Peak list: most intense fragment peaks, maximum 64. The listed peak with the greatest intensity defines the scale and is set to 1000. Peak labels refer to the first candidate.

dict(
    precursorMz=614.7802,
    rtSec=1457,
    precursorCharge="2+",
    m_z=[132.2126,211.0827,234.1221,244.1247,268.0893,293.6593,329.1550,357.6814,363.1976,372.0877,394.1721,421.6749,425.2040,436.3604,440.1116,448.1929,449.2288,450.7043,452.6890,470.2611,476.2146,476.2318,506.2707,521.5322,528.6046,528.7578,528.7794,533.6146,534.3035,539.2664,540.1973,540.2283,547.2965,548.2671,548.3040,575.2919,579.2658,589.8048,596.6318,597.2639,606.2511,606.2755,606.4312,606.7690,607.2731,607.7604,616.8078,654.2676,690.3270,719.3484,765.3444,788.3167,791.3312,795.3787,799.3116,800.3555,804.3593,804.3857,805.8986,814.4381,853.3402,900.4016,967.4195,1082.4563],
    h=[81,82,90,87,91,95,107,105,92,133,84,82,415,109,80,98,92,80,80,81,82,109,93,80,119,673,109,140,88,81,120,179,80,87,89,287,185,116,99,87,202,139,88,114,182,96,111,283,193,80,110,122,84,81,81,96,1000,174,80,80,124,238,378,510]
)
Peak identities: 425.20 (y3 +YDK); 540.23 (y4 +D); 654.27 (y5 +N); 900.40 (y7 +FV); 450.70 (y7^2); 528.76 (y8^2 +R); 329.16 (b2 +[Carbamidomethyl]-DR); 476.23 (b3 +F); 575.29 (b4 +V); 804.36 (b6 +ND); 967.42 (b7 +Y); 1082.46 (b8 +D); 244.12 (y2-H2O); 394.17 (b6-NH3^2); 547.30 (a4); 606.28 (precursor-NH3^2); 476.21 (internal-FVND)
Putative peptide: [Carbamidomethyl]-DRFVNDYDK (0.80); alternatively D[Carbamidomethyl]RFVNDYDK (0.05)
These differ only in where the modification sits.
Protein: Reticulocalbin-2 (RCN2, Q14257)
Protein positions: 233-241
Protein's organism: Homo sapiens

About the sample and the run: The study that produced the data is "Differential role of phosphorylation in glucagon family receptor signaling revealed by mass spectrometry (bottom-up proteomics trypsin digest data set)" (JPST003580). The sample analysed here came from Homo sapiens. Conditions of this sample: strain: FreeStyle 293-F; material: cells; treatment: vehicle (DMSO); time: 10 min. Protein cleavage by trypsin.